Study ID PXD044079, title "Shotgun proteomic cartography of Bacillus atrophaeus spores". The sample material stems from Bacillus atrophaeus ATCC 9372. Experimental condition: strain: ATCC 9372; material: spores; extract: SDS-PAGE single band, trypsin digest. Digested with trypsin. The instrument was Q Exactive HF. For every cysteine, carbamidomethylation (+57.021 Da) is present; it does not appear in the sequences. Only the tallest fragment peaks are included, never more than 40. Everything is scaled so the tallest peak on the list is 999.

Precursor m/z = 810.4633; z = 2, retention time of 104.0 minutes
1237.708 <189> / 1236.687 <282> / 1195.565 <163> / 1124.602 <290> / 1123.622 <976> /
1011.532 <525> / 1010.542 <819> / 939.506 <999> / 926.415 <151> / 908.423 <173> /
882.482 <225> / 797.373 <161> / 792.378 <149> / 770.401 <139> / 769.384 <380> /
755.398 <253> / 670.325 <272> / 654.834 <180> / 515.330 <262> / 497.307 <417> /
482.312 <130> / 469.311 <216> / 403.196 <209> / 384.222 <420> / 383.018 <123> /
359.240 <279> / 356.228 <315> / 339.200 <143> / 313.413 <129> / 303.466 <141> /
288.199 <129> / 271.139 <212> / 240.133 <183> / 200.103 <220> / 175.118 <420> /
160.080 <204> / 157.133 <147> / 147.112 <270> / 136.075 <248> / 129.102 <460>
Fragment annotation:
175.12,y1
670.33,y6
769.38,y7
882.48,y8
939.51,y9
1010.54,y10
1123.62,y11
1236.69,y12
200.10,b3
271.14,b4
384.22,b5
497.31,b6
356.23,a5
469.31,a6
Best hit: AGAALILAGLVAEGHTR
Chance of being right: 99%
Modified residues: none
Chemical formula: C71H122N22O21
Calculated mass: 1618.9155 Da
Precursor mass error: -2.1 ppm
Cleavages seen: 10 of 16
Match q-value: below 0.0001
Protein's organism: Bacillus atrophaeus
Order not shown by the fragments: A1-A3, A12-T16